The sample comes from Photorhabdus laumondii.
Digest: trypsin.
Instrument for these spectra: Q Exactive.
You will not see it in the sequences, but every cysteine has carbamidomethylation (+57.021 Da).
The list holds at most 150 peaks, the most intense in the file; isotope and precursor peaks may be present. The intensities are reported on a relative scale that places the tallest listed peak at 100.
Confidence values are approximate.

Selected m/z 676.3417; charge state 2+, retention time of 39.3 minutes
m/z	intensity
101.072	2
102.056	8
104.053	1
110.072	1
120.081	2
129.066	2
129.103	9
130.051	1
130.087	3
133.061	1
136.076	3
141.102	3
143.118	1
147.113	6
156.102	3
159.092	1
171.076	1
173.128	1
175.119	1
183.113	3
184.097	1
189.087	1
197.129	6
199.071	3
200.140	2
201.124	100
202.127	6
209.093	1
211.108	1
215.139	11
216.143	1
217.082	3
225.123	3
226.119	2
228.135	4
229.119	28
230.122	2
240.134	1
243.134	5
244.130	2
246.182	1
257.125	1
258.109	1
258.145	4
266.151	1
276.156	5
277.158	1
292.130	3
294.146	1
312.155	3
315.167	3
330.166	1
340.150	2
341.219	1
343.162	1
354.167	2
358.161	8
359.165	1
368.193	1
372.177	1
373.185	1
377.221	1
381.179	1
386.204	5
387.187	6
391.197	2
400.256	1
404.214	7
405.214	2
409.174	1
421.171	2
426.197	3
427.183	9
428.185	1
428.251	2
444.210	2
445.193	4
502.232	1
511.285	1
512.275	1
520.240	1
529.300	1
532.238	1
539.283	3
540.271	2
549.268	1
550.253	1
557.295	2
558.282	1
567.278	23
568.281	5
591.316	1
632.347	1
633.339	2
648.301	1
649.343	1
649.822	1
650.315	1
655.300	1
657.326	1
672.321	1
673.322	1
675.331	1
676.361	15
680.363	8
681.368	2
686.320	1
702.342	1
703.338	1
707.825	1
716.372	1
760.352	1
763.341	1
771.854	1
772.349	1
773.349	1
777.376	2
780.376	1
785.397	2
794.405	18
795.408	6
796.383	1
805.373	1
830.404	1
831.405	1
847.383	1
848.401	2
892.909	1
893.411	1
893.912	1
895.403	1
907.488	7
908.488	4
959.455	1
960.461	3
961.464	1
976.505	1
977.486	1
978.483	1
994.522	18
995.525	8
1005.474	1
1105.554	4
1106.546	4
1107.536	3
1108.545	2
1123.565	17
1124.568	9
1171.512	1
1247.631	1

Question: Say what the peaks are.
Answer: y1+ 147.113 | y2+ 276.156 | y3+ 404.214 | y4+ 567.278 | y5+ 680.363 | y6+ 794.405 | y7+ 907.488 | y8+ 994.522 | y9+ 1123.565 | b2+ 229.119 | b3+ 358.161 | b4+ 445.193 | b5+ 558.282 | b6+ 672.321 | y1-H2O+ 129.103 | y1-NH3+ 130.087 | y2-H2O+ 258.145 | y3-H2O+ 386.204 | y3-NH3+ 387.187 | y4-H2O+ 549.268 | y4-NH3+ 550.253 | y6-NH3+ 777.376 | y8-H2O+ 976.505 | y8-NH3+ 977.486 | y9-H2O+ 1105.554 | b2-H2O+ 211.108 | b3-H2O+ 340.150 | b4-H2O+ 427.183 | b5-H2O+ 540.271 | b6-NH3+ 655.300 | a2+ 201.124 | a3+ 330.166 | int. ES-CO 189.087 | int. ES-H2O 199.071 | int. LN-CO 200.140 | int. ES 217.082 | int. LN 228.135 | int. QE 258.109 | int. IY 277.158 | int. YQ 292.130 | int. SLN 315.167 | int. LNI 341.219 | int. NIY 391.197 | int. IYQ 405.214 | int. YQE 421.171 | int. SLNI 428.251 | int. ESLN 444.210 | Q immonium 101.072 | E immonium 102.056 | Y immonium 136.076 | a2+ iso1 202.127 | b2+ iso1 230.122 | b3+ iso1 359.165 | b4-H2O+ iso1 428.185 | y4+ iso1 568.281 | y5+ iso1 681.368 | y6+ iso1 795.408 | y7+ iso1 908.488 | y8-NH3+ iso1 978.483 | y8+ iso1 995.525 | y9-H2O+ iso1 1106.546 | y9-H2O+ iso2 1107.536 | y9-H2O+ iso3 1108.545 | y9+ iso1 1124.568

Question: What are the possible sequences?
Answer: DIESLNIYQEK (0.99)
Probably co-isolated: EIELEDKFENM(+15.99)GAQMVK, charge 3, m/z 676.32; its peaks: b2+ 243.134 | y2+ 246.182 | b3+ 372.177 | y3+ 377.221 | y6+ 633.339 | y7+ 780.376